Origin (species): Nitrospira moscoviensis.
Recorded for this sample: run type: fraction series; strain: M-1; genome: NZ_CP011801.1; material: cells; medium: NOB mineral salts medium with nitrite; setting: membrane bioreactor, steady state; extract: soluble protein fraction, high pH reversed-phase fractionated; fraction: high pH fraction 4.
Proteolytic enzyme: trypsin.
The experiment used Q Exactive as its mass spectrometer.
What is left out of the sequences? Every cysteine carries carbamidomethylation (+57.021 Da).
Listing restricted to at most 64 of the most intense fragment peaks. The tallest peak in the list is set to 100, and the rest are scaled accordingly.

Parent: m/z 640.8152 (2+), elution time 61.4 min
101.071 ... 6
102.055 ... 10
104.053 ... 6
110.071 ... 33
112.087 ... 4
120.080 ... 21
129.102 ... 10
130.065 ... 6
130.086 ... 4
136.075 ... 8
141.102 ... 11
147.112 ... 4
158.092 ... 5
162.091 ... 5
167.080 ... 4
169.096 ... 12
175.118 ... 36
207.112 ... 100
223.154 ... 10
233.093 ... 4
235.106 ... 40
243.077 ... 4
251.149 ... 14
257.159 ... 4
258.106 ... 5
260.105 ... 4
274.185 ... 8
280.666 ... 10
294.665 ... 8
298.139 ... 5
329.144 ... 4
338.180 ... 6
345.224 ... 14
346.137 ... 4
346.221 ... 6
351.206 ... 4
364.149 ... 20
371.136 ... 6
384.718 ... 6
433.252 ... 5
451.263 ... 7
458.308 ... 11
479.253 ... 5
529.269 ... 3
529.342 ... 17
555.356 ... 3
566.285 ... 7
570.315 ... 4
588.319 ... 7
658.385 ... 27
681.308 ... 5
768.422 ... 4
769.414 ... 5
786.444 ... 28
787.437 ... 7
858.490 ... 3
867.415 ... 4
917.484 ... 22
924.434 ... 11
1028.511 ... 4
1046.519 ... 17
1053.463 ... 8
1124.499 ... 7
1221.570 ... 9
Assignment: SFEMQEALAVR
Match confidence: very high, 99%
PTMs: none
Chemical formula: C55H89N15O18S
Calculated mass: 1279.6231 Da
Error: -5.6 ppm
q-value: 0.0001
From protein: ANTAR domain-containing protein (NITMOv2_1249, A0A0K2GAP7)
Position in protein: 352-362
Residues the ladder does not order: S1-F2
Fragment ions:
101.071 ... 6 = immonium Q
102.055 ... 10 = immonium E
104.053 ... 6 = immonium M
110.071 ... 33 = unknown
112.087 ... 4 = immonium R-NH3
120.080 ... 21 = immonium F
129.102 ... 10 = unknown
130.065 ... 6 = unknown
130.086 ... 4 = unknown
136.075 ... 8 = unknown
141.102 ... 11 = unknown
147.112 ... 4 = unknown
158.092 ... 5 = y1-NH3
162.091 ... 5 = unknown
167.080 ... 4 = unknown
169.096 ... 12 = unknown
175.118 ... 36 = y1
207.112 ... 100 = a2
223.154 ... 10 = unknown
233.093 ... 4 = unknown
235.106 ... 40 = b2
243.077 ... 4 = unknown
251.149 ... 14 = unknown
257.159 ... 4 = y2-NH3
258.106 ... 5 = internal-QE
260.105 ... 4 = internal-MQ
274.185 ... 8 = y2
280.666 ... 10 = unknown
294.665 ... 8 = unknown
298.139 ... 5 = unknown
329.144 ... 4 = internal-QEA
338.180 ... 6 = unknown
345.224 ... 14 = y3
346.137 ... 4 = b3-H2O
346.221 ... 6 = unknown
351.206 ... 4 = unknown
364.149 ... 20 = b3
371.136 ... 6 = unknown
384.718 ... 6 = y7-H2O^2+
433.252 ... 5 = unknown
451.263 ... 7 = unknown
458.308 ... 11 = y4
479.253 ... 5 = unknown
529.269 ... 3 = unknown
529.342 ... 17 = y5
555.356 ... 3 = unknown
566.285 ... 7 = unknown
570.315 ... 4 = unknown
588.319 ... 7 = unknown
658.385 ... 27 = y6
681.308 ... 5 = unknown
768.422 ... 4 = y7-H2O
769.414 ... 5 = y7-NH3
786.444 ... 28 = y7
787.437 ... 7 = unknown
858.490 ... 3 = unknown
867.415 ... 4 = unknown
917.484 ... 22 = y8
924.434 ... 11 = unknown
1028.511 ... 4 = y9-H2O
1046.519 ... 17 = y9
1053.463 ... 8 = unknown
1124.499 ... 7 = unknown
1221.570 ... 9 = unknown
Probable co-eluting peptide: HLLSHLPAEGSVDEVYR, 3+, precursor 641.33. Ions: b2 251.149, y2 338.180, b4 451.263, b5 588.319, y7 867.415, y8 924.434, y11 1221.570